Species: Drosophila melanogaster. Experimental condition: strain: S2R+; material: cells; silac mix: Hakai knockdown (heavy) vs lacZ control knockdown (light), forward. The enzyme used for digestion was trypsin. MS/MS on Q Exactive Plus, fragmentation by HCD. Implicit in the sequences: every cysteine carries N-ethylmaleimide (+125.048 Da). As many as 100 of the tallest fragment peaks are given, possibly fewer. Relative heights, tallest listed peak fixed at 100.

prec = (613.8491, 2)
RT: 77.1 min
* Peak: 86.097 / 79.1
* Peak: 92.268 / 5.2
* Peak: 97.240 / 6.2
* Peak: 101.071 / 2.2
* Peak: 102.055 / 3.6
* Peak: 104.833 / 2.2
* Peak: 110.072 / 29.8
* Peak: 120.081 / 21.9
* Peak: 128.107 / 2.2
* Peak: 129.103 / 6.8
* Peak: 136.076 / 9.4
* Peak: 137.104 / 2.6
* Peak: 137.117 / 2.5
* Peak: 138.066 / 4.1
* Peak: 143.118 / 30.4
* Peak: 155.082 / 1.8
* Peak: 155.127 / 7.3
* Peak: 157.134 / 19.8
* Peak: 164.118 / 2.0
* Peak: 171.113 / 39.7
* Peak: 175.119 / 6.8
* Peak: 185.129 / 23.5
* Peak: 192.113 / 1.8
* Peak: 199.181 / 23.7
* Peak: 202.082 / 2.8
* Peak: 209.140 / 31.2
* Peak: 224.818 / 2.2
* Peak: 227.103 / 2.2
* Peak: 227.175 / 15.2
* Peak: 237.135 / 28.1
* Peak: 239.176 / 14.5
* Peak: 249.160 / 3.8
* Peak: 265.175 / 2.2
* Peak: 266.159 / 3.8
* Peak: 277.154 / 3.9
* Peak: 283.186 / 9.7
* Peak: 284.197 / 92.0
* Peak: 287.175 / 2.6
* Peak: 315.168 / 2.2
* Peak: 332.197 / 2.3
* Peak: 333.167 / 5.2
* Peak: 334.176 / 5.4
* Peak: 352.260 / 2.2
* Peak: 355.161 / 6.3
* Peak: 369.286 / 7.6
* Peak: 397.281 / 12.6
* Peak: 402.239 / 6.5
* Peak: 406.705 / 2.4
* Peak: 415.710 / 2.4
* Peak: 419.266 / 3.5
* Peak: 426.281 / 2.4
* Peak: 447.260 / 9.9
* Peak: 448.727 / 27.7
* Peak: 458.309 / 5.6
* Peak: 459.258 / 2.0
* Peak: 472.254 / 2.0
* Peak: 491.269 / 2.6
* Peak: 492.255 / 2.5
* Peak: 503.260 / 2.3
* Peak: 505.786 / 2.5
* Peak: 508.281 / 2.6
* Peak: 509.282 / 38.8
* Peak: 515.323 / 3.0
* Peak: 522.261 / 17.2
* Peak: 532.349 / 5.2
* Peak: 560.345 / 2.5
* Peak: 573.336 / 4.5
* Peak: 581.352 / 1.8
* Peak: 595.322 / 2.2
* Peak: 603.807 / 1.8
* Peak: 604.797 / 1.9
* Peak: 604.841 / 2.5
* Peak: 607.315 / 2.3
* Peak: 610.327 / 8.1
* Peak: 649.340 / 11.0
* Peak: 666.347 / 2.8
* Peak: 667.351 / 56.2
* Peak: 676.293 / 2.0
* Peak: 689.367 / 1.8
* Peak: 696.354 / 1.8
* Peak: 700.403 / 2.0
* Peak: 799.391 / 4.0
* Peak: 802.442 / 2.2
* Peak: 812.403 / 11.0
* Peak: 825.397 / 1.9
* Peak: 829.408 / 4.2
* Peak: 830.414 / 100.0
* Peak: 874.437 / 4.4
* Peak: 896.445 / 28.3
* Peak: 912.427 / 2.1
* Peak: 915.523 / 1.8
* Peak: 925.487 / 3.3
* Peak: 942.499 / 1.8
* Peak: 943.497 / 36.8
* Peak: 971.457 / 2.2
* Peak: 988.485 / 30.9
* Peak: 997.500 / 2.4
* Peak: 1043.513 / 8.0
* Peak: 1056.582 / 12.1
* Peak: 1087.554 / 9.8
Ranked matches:
1) GILLYGTPEQK[Label:13C(6)15N(2)] 99%
PTMs: a heavy SILAC label on K11
Chemical formula: C50[13C]6H91N11[15N]2O17
Calculated monoisotopic mass: 1225.6798 Da
Precursor error: +3.1 ppm
Share of listed intensity explained: 61%
Backbone bonds with an ion: 8 of 10
Neutral mass: 1225.684 Da
Order not fixed by the main ion series: G1-I2, P8-E9
Peak labels: imm(L/I) at 86.10, imm(Q) at 101.07, imm(E) at 102.06, imm(Y) at 136.08, y(1)-H2O+ at 137.12, a(2)+ at 143.12, y(1)+ at 155.13, b(2)+ at 171.11, internal IL-CO at 199.18, internal PE at 227.10, internal IL at 227.18, internal LY-CO at 249.16, y(2)-H2O+ at 265.18, y(2)-NH3+ at 266.16, internal LY at 277.15, y(2)+ at 283.19, b(3)+ at 284.20, y(6)++ at 334.18, internal PEQ at 355.16, a(4)+ at 369.29, b(4)+ at 397.28, y(7)-H2O++ at 406.71, y(7)++ at 415.71, internal LLYG at 447.26, y(8)++ at 472.25, y(4)-H2O+ at 491.27, y(4)-NH3+ at 492.26, y(4)+ at 509.28, a(5)+ at 532.35, b(5)+ at 560.35, parent-H2O++ at 604.84, y(5)+ at 610.33, y(6)-H2O+ at 649.34, y(6)+ at 667.35, b(7)-H2O+ at 700.40, y(7)-H2O+ at 812.40, y(7)+ at 830.41, y(8)-H2O+ at 925.49, y(8)+ at 943.50, y(9)+ at 1056.58